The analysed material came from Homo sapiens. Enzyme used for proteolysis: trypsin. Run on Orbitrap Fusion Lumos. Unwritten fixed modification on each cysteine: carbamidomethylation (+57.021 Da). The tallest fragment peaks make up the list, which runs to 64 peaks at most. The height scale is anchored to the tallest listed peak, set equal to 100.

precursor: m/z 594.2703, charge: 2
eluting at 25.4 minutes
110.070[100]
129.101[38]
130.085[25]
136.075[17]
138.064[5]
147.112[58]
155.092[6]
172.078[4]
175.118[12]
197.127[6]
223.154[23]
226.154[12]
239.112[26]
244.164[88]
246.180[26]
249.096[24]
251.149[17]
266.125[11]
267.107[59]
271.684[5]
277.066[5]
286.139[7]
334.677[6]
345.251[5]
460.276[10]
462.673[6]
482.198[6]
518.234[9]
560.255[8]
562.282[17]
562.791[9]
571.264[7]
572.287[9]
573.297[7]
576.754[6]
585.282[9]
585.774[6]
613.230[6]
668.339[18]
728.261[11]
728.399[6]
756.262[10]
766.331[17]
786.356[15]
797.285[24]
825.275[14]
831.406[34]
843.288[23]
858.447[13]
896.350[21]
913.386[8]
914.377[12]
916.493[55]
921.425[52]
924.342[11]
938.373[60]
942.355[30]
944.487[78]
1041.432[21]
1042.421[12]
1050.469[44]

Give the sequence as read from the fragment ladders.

The 2+ precursor ion, m/z 594.2703, has neutral mass 1186.526 Da.

From the C-terminus, the y series, with water plus one proton (19.018) as its origin:
y1 147.112: +128.094 = K
y2 246.180: +99.068 = V
y3 345.251: +99.071 = V
y4 460.276: +115.025 = possibly D
y ion 921.425: +461.149 = an unresolved gap
y ion 1050.469: +129.044 = E
Subtracting the last y ion from MH+: 137.06 = H

From a start of one proton (1.007), the b ions read from the N-terminal end:
b2 267.107: +266.100 = a gap that could be E + H
b4 482.198: +215.091 = a gap that could be N + T, or Q + S
b5 613.230: +131.032 = M
b6 728.261: +115.031 = D
b7 843.288: +115.027 = possibly D
b8 942.355: +99.067 = V
b9 1041.432: +99.077 = V
Whole peptide (MH+, less water) minus the last b ion: 128.09 = K

Partial sequence: HE(215.091 Da)MD(115.027 Da)VVK.

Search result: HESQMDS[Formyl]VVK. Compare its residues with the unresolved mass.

215.091 = SQ (calculated 215.091)
115.027 = S[Formyl] (calculated 115.027)
Total: 1186.529 Da calculated, 1186.526 Da from the precursor.

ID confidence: fairly high
Interpreted peaks: imm. H (110.070) | y1-H2O (129.101) | y1-NH3 (130.085) | y1 (147.112) | a2 (239.112) | y2 (246.180) | b2-H2O (249.096) | b2 (267.107) | y3 (345.251) | y4 (460.276) | b8-H2O^2 (462.673) | b4 (482.198) | b5 (613.230) | b6 (728.261) | b7-H2O (825.275) | b7 (843.288) | y8 (921.425) | b8-H2O (924.342) | b8 (942.355) | b9 (1041.432) | y9 (1050.469)